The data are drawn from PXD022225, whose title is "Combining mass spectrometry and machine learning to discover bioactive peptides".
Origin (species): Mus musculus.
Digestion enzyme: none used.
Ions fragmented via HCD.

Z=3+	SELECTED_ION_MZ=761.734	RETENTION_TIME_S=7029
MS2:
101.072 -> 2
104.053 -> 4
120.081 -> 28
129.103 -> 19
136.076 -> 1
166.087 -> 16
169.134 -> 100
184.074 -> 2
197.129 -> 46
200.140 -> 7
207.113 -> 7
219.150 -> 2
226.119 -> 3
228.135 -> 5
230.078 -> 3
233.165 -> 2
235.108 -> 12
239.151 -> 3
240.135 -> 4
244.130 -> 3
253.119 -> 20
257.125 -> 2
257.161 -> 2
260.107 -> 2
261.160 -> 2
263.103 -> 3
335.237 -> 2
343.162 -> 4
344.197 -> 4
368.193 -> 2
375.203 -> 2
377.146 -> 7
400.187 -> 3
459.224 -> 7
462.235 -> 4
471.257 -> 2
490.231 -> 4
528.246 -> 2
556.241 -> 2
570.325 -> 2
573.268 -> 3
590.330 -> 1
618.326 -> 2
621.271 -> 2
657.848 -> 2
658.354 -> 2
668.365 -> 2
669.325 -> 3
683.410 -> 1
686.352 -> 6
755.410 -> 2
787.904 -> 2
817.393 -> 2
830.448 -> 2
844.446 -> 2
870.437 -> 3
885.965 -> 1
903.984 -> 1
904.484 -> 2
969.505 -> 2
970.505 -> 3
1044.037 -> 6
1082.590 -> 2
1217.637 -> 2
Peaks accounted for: y_1 +F 166.087, y_2 +S 253.119, y_3 +F 400.187, y_6 +KNI 755.410, y_7 +D 870.437, y_8 +V 969.505, y_9 +L 1082.590, y_16^2 970.505, y_17^2 +F 1044.037, b_2 +PV 197.129, b_3 +F 344.197, b_4 +D 459.224, b_5 +N 573.268, b_6 +L 686.352, b_7 +M 817.393, b_11^2 657.848, b_15^2 885.965, y_2-H2O 235.108, y_15-H2O^2 903.984, y_15-NH3^2 904.484, b_5-NH3 556.241, b_6-NH3 669.325, a_2 169.134, a_6 658.354, internal NL-CO 200.140, internal NL 228.135, internal DN 230.078, internal IF-CO 233.165, internal DK 244.130, internal QQ 257.125, internal QK 257.161, internal MQ 260.107, internal IF 261.160, internal FD 263.103, internal DNL 343.162, internal NIF 375.203, internal FDN 377.146, internal NIFS 462.235, internal DKNI 471.257, internal FDNL 490.231, imm Q 101.072, imm M 104.053, imm F 120.081
Leading candidate: PVFDNLMQQKLVDKNIFSF
Confidence in the match: confident
PTMs: none | Matched intensity: 84% | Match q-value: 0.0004